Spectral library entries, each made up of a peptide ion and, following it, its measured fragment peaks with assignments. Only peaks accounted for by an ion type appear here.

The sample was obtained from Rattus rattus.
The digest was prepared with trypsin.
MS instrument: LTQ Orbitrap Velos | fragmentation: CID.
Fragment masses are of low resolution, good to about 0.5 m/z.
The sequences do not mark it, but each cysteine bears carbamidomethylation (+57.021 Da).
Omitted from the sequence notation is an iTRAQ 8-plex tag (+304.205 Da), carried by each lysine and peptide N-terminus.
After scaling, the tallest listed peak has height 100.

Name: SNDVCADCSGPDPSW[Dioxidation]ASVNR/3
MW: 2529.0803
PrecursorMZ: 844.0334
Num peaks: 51
272.23 14 y2-NH3
289.26 60 y2
388.42 10 y3
392.44 4 b1
475.35 46 y4
476.36 11 y4+i
546.33 38 y5
547.43 9 y5+i
581.02 25 y10(2+)
609.54 25 y11(2+)
621.41 12 b3
703.47 4 b4-NH3
720.53 77 b4
721.55 21 b4+i
733.05 7 y13(2+)
747.50 5 y6-NH3
764.47 22 y6
765.48 7 y6+i
790.62 7 y14(2+)
851.51 6 y7
863.44 8 b5-NH3
880.56 26 b5
881.52 10 b5+i
884.07 8 b14(2+)
906.22 6 y16(2+)
930.58 4 y8-H2O
931.62 6 y8-NH3
948.60 100 y8
949.61 40 y8+i
951.61 30 b6
952.65 14 b6+i
1028.75 22 b16(2+)
1063.51 15 y9
1066.60 40 b7
1067.56 17 b7+i
1112.77 9 b18-H2O(2+)
1160.63 32 y10
1161.61 23 y10+i
1178.81 6 b19(2+)
1217.65 14 y11
1218.66 10 y11+i
1226.67 16 b8
1227.58 10 b8+i
1295.73 4 b9-H2O
1304.76 9 y12
1313.68 26 b9
1314.66 14 b9+i
1370.68 21 b10
1371.69 10 b10+i
1582.88 13 b12
1583.77 8 b12+i
Probability: 90%

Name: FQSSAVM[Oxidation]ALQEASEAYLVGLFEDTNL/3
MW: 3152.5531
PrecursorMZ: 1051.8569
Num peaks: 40
591.46 3 y5
720.49 6 y6-H2O
721.54 2 y6-H2O+i
738.40 10 y6
739.41 2 y6+i
757.12 9 b11(2+)
792.56 12 b12(2+)
833.52 6 y7-H2O
835.99 3 b13(2+)
851.52 9 y7
852.55 5 y7+i
890.57 9 y8-H2O
891.65 16 b14-H2O(2+)
908.53 31 y8
909.62 5 y8+i
936.26 29 b15(2+)
989.66 2 y9-H2O
1007.63 11 y9
1008.57 11 b16-H2O(2+)
1017.71 26 b16(2+)
1071.63 2 b7
1074.30 44 b17(2+)
1120.64 8 y10
1123.78 100 b18(2+)
1142.57 3 b8
1143.39 2 b8+i
1152.28 29 b19(2+)
1208.93 19 b20(2+)
1255.66 8 b9
1265.65 3 y11-H2O
1282.40 8 b21(2+)
1346.96 6 b22(2+)
1404.36 2 b23(2+)
1445.85 3 b24-H2O(2+)
1454.84 8 b24(2+)
1512.90 4 b11
1513.74 4 b11+i
1583.77 7 b12
1584.80 5 b12+i
1799.91 2 b14
Probability: 99%